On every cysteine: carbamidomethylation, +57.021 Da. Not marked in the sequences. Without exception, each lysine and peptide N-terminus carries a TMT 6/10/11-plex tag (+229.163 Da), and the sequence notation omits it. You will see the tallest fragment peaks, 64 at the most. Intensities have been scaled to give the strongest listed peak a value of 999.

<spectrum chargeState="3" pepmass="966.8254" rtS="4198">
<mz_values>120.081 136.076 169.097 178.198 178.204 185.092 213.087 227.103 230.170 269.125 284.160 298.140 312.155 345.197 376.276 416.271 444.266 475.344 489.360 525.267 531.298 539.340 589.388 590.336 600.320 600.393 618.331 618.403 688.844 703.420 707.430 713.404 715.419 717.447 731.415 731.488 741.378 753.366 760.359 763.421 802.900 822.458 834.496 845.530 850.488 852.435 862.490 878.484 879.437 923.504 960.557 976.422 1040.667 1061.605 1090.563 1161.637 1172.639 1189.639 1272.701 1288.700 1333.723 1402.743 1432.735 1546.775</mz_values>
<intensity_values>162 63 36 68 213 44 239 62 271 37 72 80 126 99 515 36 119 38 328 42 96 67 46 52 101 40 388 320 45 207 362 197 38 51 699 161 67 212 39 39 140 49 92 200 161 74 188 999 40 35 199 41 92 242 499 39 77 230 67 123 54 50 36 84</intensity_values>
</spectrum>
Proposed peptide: DVSSLFPDVVNCM[Oxidation]QTDNLELK (near certain, 99%)
Modified residues: oxidation on M13
Theoretical neutral mass: 2897.4556 Da
Precursor mass error: -0.4 ppm
Intensity explained: 75%
Bond coverage: 17 of 20
Source protein: AP-2 complex subunit beta (Ap2b1, Q9DBG3)
Position in protein: 46-66
Taxon: Mus musculus
Stretches of unproven order: P7-D8, C12-Q14
Fragment annotation: 376.276: y1, 489.360: y2, 618.403: y3, 731.488: y4, 845.530: y5, 960.557: y6, 1061.605: y7, 345.197: b1, 444.266: b2, 531.298: b3, 618.331: b4, 731.415: b5, 878.484: b6, 1090.563: b8, 1189.639: b9, 1288.700: b10, 1402.743: b11, 600.393: y3-H2O, 1172.639: y8-NH3, 1272.701: y9-CH4SO, 1432.735: y10-CH4SO, 1546.775: y11-CH4SO, 600.320: b4-H2O, 713.404: b5-H2O, 416.271: a2, 590.336: a4, 703.420: a5, 850.488: a6, 1161.637: a9, 185.092: int PD-CO, 213.087: int PD, 312.155: int PDV, 525.267: int PDVVN, 120.081: imm F, 230.170: tag ion

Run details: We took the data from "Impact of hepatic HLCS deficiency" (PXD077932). The biological source of the sample is Mus musculus. Conditions of this sample: run type: fraction series; material: liver; genotype: Hlcs floxed; time: 24 h fasted; tmt mix: eGFP-injected control and iCre-injected Hlcs liver knockout; fraction: 6. The digesting enzyme was trypsin. How were the spectra acquired? On Orbitrap Fusion Lumos, using HCD.